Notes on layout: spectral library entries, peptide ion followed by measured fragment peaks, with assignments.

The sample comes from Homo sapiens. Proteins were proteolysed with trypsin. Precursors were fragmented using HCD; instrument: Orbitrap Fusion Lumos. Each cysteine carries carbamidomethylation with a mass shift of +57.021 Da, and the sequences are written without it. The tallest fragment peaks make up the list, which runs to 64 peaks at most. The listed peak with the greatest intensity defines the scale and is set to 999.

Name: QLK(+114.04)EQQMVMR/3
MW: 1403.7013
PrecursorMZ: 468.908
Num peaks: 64
129.065 203
129.102 250
133.041 99
136.075 359
141.102 175
158.092 158 y(1)-NH3
159.113 427
175.119 643 y(1)
178.218 627
187.107 166
187.144 163
197.128 318
207.113 143
214.154 149 a(2)
224.139 143 b(2)-H2O
235.106 123
240.098 219
248.069 121
288.205 110
289.132 171 y(2)-NH3
306.159 641 y(2)
306.675 96
335.692 314
350.172 124
362.191 113 b(5)-H2O++
375.238 102
377.112 126
386.719 248
393.205 106
403.205 680
405.228 925 y(3)
410.242 107
415.230 719
446.136 231
449.747 195
464.143 128
467.263 329 b(3)-NH3
479.528 109
490.264 286
516.290 916
531.278 395
536.269 999 y(4)
586.300 126
586.800 146
587.323 384
588.337 238
589.355 117
595.312 334
613.331 121 b(4)
615.355 196
645.836 184
646.331 196
647.305 242 y(5)-NH3
664.331 413 y(5)
686.399 130
717.379 123
723.374 136 b(5)-H2O
732.396 220
750.390 651
758.335 130
775.361 104 y(6)-NH3
793.383 114
829.451 342
921.425 145 y(7)
Match confidence: very high, 99%